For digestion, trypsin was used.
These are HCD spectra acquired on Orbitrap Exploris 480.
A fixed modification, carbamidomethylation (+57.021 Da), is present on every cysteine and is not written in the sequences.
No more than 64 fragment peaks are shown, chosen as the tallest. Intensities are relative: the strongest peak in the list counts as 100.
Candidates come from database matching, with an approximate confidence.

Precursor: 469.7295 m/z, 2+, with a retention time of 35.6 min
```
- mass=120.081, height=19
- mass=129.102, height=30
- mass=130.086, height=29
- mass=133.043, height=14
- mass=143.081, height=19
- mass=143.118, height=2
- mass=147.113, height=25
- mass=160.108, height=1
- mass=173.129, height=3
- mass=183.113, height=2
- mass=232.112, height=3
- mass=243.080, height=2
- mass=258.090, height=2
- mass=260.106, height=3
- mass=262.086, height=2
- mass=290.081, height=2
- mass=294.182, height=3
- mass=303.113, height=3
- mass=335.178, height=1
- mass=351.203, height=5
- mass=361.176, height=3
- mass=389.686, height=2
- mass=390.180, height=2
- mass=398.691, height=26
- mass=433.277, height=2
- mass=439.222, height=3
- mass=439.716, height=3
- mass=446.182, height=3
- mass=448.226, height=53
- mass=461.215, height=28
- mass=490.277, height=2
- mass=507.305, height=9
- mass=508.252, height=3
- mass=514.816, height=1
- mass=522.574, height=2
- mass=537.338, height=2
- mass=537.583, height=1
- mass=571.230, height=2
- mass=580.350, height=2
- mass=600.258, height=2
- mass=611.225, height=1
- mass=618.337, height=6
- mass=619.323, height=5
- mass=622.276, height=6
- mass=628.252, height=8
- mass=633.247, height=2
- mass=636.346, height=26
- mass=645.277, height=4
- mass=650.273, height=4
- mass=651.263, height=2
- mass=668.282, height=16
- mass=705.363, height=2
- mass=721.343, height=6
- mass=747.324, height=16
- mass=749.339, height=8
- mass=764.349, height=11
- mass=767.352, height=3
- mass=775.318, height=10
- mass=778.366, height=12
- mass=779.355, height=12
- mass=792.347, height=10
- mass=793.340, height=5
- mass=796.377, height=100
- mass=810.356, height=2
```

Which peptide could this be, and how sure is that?
1. (carb)-VCERGFK [85%]

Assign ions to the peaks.
120.081 is imm. F, 129.102 is y1-H2O, 130.086 is y1-NH3, 133.043 is imm. C(cam), 143.081 is b1, 147.113 is y1, 262.086 is internal-CE-CO, 290.081 is internal-CE, 294.182 is y2, 303.113 is b2, 351.203 is y3, 389.686 is y6-H2O++, 390.180 is y6-NH3++, 398.691 is y6++, 446.182 is internal-CER, 461.215 is prec-NH3++, 490.277 is y4-NH3, 507.305 is y4, 571.230 is b4-NH3, 618.337 is y5-H2O, 619.323 is y5-NH3, 628.252 is b5-NH3, 636.346 is y5, 645.277 is b5, 764.349 is a6, 775.318 is b6-NH3, 778.366 is y6-H2O, 779.355 is y6-NH3, 792.347 is b6, 796.377 is y6

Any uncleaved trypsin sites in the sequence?
The peptide has 1, after R4.

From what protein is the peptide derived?
Transcriptional repressor CTCFL-like (LOC113503682, A0A7E5WLA4), residues 215 to 221.